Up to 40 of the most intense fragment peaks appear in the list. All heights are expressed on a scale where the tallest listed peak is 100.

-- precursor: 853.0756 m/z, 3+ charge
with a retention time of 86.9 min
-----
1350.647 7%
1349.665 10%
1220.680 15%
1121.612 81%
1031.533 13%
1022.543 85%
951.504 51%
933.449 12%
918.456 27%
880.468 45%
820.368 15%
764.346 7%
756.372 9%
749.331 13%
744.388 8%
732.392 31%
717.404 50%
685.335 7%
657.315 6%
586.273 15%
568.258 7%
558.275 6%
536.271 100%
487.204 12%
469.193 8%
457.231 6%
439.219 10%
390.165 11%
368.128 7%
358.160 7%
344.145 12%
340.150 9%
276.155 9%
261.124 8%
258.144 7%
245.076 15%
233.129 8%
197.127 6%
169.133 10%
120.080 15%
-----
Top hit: YGM[+15.9949]QGPVALFQGNM[+15.9949]LGEPVPYEK (prob. 0.99)
Mods: oxidation on M3 and oxidation on M14; Molecular formula: C115H173N27O35S2; Calculated mass: 2556.2029 Da; Matched intensity: 35%; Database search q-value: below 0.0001; Measured neutral mass: 2556.205 Da
Labelled peaks: y4 at 536.271 | y6 at 732.392 | y8 at 918.456 | immonium F at 120.080 | b8 at 820.368 | b7 at 749.331 | y9 at 1031.533 | b9 at 933.449 | int PYE at 390.165 | y3 at 439.219 | y2 at 276.155 | y2-H2O at 258.144 | b3 at 368.128 | b7-CH4SO at 685.335
Probable co-eluting peptide: ELDEVVAAYPQAFVR, 2+, precursor 853.94. Ions: b3 at 358.160 | b4 at 487.204 | b5 at 586.273 | y6 at 717.404 | b7 at 756.372 | y7 at 880.468 | y8 at 951.504 | y9 at 1022.543 | y10 at 1121.612 | y11 at 1220.680

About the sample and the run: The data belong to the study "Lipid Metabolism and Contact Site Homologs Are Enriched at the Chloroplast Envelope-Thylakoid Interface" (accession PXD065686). Source organism: Lathyrus oleraceus. Recorded for this sample: material: chloroplast membrane fraction; extract: sucrose gradient membrane fraction, in-gel tryptic digest. The digest was prepared with trypsin. The peptides were measured on Orbitrap Eclipse.